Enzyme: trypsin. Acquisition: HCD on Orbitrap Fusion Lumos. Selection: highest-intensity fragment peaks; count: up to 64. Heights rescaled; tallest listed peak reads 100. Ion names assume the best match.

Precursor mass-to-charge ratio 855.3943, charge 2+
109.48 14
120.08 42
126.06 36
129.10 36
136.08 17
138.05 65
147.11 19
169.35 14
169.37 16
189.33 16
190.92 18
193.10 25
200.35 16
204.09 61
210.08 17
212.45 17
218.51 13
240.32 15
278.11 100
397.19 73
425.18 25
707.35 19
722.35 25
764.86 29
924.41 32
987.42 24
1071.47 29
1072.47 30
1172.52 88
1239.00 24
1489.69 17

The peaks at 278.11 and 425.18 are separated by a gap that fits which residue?
The spacing of 147.07 matches phenylalanine (F), whose residue mass is 147.07.

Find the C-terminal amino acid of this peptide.
Lysine, written K.

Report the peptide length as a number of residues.
15 residues in total.

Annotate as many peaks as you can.
147.11: y1 +K
722.35: y6
924.41: y8 +SD
1071.47: y9 +F
1172.52: y10 +T
1489.69: y13 +GFI
278.11: b3 +GYG
425.18: b4 +F
129.10: y1-H2O
193.10: a2
397.19: a4
120.08: imm. F
136.08: imm. Y
1072.47: y9+i

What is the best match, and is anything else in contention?
GYGFITFSDSEC[Carbamidomethyl]AKK, probability 99%